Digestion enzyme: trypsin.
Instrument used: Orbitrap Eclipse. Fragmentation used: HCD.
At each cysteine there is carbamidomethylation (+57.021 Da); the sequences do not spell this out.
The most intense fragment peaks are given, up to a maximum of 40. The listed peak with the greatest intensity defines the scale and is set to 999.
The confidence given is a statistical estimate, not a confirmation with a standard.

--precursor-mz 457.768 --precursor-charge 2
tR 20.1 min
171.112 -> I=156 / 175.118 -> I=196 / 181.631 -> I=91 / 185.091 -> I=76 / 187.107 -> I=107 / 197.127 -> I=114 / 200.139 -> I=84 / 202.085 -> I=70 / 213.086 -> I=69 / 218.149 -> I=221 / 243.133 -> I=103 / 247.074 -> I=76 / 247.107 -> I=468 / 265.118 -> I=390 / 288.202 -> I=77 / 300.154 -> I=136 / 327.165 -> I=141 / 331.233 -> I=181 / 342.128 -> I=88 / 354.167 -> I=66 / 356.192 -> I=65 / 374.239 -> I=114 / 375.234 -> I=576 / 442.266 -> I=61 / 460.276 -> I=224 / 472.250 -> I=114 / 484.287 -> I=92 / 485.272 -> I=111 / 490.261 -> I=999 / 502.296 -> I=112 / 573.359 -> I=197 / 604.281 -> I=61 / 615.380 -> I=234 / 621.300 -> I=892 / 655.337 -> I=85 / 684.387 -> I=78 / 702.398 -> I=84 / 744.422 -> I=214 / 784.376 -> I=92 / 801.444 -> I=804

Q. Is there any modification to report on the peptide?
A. No.

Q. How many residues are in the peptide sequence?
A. 8 residues.

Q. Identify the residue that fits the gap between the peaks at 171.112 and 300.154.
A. Taking the difference yields 129.042, in agreement with glutamate (E), residue mass 129.043.

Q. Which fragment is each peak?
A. 374.239 is y3, 502.296 is y4, 615.380 is y5, 744.422 is y6, 801.444 is y7, 171.112 is b2, 300.154 is b3, 655.337 is b6, 484.287 is y4-H2O, 485.272 is y4-NH3, 356.192 is int. IQN

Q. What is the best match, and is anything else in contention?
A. LGEIQNIK (99%)

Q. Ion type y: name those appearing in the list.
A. y3, y4, y5, y6 and y7.

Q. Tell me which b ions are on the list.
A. b2, b3 and b6.

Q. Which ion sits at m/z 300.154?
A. m/z 300.154 is identified as b3, representing the first 3 residues (LGE), charge 1+.